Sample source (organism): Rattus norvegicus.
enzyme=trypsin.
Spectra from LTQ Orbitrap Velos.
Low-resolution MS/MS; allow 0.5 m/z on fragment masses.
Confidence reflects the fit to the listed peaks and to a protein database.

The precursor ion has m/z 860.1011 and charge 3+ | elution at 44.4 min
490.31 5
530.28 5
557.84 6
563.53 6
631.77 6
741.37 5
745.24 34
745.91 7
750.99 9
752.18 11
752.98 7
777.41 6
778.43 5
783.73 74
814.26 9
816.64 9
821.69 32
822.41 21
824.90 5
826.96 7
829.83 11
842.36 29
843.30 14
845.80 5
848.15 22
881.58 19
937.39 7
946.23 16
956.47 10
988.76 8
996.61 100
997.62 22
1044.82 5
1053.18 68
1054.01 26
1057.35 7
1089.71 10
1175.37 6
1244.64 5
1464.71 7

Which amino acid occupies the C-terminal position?
Arginine, symbol R.

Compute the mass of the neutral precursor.
Applying (m/z − 1.00728) × 3 yields 2577.281 Da.

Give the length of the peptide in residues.
Its length is 22 residues.

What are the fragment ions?
530.28 y4, 956.47 y8, 557.84 y10^2 +GT, 816.64 y14^2, 881.58 y15^2 +E, 996.61 y17^2 +TE, 1053.18 y18^2 +L, 745.24 y19^3 +K, 783.73 y20^3 +D, 821.69 y21^3 +D, 946.23 b8, 1464.71 b12, 1089.71 b19^2, 752.18 y13^2 or b13-H2O^2

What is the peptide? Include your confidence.
* DDDKLTEEEFIEGTLANKEILR: confident

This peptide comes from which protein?
Recoverin (Rcvrn, Q8VH47), residues 163 to 184.